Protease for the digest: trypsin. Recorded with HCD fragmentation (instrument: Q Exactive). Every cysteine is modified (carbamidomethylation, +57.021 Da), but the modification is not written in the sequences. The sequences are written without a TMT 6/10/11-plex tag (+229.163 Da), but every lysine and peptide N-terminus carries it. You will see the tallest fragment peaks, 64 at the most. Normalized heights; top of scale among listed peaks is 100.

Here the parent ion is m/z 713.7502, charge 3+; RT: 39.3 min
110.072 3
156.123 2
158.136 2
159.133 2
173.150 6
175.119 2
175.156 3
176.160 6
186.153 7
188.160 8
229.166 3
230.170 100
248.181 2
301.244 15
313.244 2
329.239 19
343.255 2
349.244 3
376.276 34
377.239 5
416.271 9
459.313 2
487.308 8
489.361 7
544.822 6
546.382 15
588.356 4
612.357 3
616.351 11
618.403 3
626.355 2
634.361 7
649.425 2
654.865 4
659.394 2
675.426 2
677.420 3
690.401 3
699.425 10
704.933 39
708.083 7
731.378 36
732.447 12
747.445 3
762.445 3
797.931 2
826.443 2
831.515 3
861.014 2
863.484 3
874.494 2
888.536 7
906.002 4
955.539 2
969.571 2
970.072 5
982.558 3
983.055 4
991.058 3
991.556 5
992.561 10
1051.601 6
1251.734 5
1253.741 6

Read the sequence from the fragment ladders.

The precursor has m/z 713.7502 and charge 3+, which gives a neutral mass of 2138.229 Da.

Reading from the C-terminal end, the y series starts at water plus a proton (19.018):
y1 376.276: +357.258 = K(+229.16)
y2 489.361: +113.085 = L/I
y3 546.382: +57.021 = G
y4 675.426: +129.044 = E
y5 732.447: +57.021 = G
y6 831.515: +99.068 = V
y7 888.536: +57.021 = G
y8 1051.601: +163.065 = Y
Delta (MH+ - last y): 1087.64 = an unassigned stretch

b series, read from the N-terminus, beginning at a proton (1.007):
b1 329.239: +328.232 = V with the terminal +229.16
b2 416.271: +87.032 = S
b3 487.308: +71.037 = A
b4 616.351: +129.043 = E
b5 731.378: +115.027 = tentatively D

Across the two ladders, b 731.378 to the complement of y 1051.601: 357.26 = K(+229.16)

Putting the steps together: VSAE<gap 115.027>KYGVGEGLK. This is not a full sequence. Leu and Ile weigh the same, so both are written L.

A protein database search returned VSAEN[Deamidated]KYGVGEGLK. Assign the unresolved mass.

N[Deamidated] accounts for the 115.027 gap (calc. 115.027).
The whole peptide comes to 2138.219 Da, against 2138.229 measured.

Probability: 0.99
Ion assignments: 230.170 = cleaved tag, 301.244 = a1+, 329.239 = b1+, 376.276 = y1+, 416.271 = b2+, 459.313 = a3+, 487.308 = b3+, 489.361 = y2+, 544.822 = b6++, 546.382 = y3+, 588.356 = a4+, 616.351 = b4+, 626.355 = b7++, 654.865 = b8++, 675.426 = y4+, 677.420 = int. KYGV, 704.933 = y9++, 731.378 = b5+, 732.447 = y5+, 762.445 = y10++, 831.515 = y6+, 888.536 = y7+, 906.002 = y13++, 1051.601 = y8+